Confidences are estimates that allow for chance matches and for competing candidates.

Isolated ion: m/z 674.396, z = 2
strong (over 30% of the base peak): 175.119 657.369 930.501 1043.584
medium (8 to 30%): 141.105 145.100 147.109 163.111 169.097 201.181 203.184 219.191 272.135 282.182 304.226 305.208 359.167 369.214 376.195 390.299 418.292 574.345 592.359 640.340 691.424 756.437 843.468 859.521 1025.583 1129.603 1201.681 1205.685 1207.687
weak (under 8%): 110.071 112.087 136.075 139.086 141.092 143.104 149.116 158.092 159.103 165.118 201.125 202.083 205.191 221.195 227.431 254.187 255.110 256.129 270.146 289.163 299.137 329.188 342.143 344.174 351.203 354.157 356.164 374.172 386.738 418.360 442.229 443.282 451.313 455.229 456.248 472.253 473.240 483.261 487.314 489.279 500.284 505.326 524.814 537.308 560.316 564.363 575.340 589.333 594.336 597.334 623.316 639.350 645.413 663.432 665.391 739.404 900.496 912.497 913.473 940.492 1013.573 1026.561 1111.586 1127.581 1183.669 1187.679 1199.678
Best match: [iTRAQ8plex]-ISSVPAISNR
Confidence: near certain, 99%
Cleavages seen: 9 of 9 | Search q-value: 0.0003 | Observed mass: 1346.777 Da | Order not shown by the fragments: none
Interpreted peaks:
imm R-NH3 112.087
y1-NH3+ 158.092
PA internal 169.097
y1+ 175.119
IS internal 201.125
SN internal 202.083
y2-NH3+ 272.135
PAI internal 282.182
y2+ 289.163
y6++ 329.188
y3-NH3+ 359.167
PAIS internal 369.214
y3+ 376.195
a1+ 390.299
b1+ 418.292
y4-NH3+ 472.253
b2-H2O+ 487.314
y4+ 489.279
b2+ 505.326
y5+ 560.316
a3+ 564.363
b3-H2O+ 574.345
b3+ 592.359
y6-NH3+ 640.340
y6+ 657.369
a4+ 663.432
parent-H2O++ 665.391
b4+ 691.424
y7-NH3+ 739.404
y7+ 756.437
y8+ 843.468
b6+ 859.521
y9-H2O+ 912.497
y9-NH3+ 913.473
y9+ 930.501

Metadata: The sample analysed here came from Capra hircus. Sample details: strain: Anhui white goat; material: ovary; itraq mix: prepubertal and pubertal ovaries. Proteolytic enzyme: trypsin. MS/MS acquired on Q Exactive HF.